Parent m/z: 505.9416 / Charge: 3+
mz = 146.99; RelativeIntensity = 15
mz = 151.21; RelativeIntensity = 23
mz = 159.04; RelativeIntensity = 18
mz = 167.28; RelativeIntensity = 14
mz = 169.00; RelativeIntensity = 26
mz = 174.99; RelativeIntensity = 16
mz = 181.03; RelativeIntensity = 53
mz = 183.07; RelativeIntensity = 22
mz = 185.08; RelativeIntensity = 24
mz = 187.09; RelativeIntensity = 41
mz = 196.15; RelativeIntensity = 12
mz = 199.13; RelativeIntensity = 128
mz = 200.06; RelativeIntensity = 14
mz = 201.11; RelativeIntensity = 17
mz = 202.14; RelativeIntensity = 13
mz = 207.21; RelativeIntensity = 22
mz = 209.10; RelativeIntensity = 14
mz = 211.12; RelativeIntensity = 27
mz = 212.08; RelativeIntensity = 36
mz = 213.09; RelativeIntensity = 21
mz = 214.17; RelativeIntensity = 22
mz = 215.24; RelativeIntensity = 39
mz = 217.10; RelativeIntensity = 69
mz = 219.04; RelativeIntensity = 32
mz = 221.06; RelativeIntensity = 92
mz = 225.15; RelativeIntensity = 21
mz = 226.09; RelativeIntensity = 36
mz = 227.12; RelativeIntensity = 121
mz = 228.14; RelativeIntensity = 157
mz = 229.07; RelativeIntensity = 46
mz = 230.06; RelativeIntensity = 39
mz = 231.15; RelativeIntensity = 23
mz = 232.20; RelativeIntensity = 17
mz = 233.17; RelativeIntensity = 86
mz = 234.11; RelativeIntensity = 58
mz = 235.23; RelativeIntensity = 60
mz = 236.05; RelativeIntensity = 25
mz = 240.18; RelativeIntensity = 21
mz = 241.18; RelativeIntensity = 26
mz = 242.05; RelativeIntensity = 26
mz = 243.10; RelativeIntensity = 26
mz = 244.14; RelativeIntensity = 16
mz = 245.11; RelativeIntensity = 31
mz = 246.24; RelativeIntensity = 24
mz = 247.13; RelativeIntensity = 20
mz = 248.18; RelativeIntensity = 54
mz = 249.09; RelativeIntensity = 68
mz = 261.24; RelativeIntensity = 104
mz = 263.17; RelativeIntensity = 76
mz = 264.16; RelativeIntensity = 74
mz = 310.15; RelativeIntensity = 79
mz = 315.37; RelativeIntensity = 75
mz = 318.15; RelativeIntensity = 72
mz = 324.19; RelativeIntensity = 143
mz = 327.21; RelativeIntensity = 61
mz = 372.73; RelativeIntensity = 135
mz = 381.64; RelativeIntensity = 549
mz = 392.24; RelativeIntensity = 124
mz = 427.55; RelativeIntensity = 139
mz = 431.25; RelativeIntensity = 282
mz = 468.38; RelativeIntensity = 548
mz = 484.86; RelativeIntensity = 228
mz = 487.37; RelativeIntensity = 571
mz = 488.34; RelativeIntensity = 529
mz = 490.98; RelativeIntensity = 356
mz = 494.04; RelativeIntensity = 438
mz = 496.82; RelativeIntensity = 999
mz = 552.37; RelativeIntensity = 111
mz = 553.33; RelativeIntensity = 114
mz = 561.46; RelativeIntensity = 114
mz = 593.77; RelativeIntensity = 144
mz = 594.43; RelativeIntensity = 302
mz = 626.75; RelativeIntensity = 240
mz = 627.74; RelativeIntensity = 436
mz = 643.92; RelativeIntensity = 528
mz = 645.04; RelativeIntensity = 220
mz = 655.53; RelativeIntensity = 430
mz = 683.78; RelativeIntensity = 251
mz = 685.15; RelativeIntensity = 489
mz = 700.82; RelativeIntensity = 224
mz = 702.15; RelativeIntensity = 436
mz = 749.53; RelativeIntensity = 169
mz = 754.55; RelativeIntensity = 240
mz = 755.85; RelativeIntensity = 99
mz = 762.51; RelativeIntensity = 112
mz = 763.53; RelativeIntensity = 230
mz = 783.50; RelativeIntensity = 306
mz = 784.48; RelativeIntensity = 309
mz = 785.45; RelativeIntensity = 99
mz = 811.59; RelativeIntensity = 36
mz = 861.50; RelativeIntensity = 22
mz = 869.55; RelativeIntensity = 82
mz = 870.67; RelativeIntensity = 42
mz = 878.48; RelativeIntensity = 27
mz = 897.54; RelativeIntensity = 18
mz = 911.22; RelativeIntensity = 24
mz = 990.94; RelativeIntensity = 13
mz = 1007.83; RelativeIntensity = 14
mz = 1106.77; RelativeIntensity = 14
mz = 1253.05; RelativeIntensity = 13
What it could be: {"FDK(+4.03)DHDVMLFLK(+4.03)": "99%"}
Modifications: a SILAC label on K3 and a SILAC label on K12
Molecular formula: C70H98[2H]8N16O19S
Mass error: -0.9 ppm
Matched intensity: 37%
Species: Homo sapiens
Interpreted peaks: y1 = 151.21; y5 = 655.53; y6 = 754.55; y7 = 869.55; y9²⁺ = 561.46; y10²⁺ = 627.74; y11²⁺ = 685.15; b2 = 263.17; b5²⁺ = 324.19; b6 = 762.51; b6²⁺ = 381.64; b7 = 861.50; b7²⁺ = 431.25; b8²⁺ = 496.82; b9²⁺ = 553.33; b10²⁺ = 626.75; b11²⁺ = 683.78; y9-H2O²⁺ = 552.37; b2-H2O = 245.11; b6-H2O²⁺ = 372.73; a2 = 235.23; y7+i = 870.67

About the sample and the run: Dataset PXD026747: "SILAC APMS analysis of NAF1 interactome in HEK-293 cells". The material is from Homo sapiens. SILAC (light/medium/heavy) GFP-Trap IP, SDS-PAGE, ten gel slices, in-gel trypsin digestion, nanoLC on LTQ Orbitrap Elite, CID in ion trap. Experimental condition: strain: Flp-In T-REx 293; material: cells; time: 3 h induction. Digestion was done with trypsin. Spectra were acquired on LTQ Orbitrap Elite. Fragment masses are of low resolution, good to about 0.5 m/z.